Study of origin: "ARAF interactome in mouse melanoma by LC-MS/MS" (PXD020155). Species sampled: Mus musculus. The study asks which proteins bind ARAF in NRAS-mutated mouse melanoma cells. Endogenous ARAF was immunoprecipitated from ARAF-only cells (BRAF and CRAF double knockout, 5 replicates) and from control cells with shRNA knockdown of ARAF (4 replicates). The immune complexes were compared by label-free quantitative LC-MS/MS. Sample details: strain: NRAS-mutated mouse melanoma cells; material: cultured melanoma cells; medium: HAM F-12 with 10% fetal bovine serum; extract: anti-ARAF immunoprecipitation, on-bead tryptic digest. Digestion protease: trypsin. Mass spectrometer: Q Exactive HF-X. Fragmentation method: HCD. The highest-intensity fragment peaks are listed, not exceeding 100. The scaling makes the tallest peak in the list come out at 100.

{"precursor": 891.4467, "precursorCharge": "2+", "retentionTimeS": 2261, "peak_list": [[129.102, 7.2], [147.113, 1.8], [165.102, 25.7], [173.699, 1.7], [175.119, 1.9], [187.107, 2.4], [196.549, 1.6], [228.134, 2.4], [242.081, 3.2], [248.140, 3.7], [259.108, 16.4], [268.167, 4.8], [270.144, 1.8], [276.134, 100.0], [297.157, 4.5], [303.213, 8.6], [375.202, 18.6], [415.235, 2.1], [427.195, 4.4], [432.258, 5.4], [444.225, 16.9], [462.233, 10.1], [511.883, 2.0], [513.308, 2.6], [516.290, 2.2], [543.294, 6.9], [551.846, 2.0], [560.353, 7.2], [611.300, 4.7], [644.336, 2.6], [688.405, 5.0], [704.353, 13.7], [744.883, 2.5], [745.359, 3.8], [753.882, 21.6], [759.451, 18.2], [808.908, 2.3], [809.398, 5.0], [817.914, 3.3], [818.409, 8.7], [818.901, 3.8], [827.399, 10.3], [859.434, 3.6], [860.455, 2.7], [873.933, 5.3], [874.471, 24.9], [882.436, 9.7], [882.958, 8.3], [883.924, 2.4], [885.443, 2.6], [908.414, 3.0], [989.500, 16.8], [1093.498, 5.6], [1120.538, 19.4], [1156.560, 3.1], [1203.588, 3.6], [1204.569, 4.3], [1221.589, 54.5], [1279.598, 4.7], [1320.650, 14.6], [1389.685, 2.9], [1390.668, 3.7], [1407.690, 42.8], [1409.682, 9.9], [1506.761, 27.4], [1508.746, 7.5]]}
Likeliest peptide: FQVSVTMDDAQKERK
Estimated probability: 0.99
Modifications: none | Molecular formula: C75H124N22O26S | Backbone bonds with an ion: 14 of 14 | Source protein: Serine/threonine-protein kinase WNK1 (Wnk1, P83741) | Residues: 1855-1869 | Order not shown by the fragments: none
Identified fragments: y1+ at 147.113, y2+ at 303.213, y3+ at 432.258, y4+ at 560.353, y5+ at 688.405, y6+ at 759.451, y7+ at 874.471, y8+ at 989.500, y9+ at 1120.538, y10+ at 1221.589, y10++ at 611.300, y11+ at 1320.650, y12+ at 1407.690, y12++ at 704.353, y13+ at 1506.761, y13++ at 753.882, y14++ at 817.914, b2+ at 276.134, b3+ at 375.202, b4+ at 462.233, b8+ at 908.414, y1-H2O+ at 129.102, y3-NH3+ at 415.235, y10-H2O+ at 1203.588, y10-NH3+ at 1204.569, y12-H2O+ at 1389.685, y12-NH3+ at 1390.668, y13-H2O++ at 744.883, y13-NH3++ at 745.359, y14-H2O++ at 808.908, b2-NH3+ at 259.108, b4-H2O+ at 444.225, b5-H2O+ at 543.294, b6-H2O+ at 644.336, b14-H2O++ at 809.398, a2+ at 248.140, prec-H2O++ at 882.436, internal VS at 187.107, internal QV at 228.134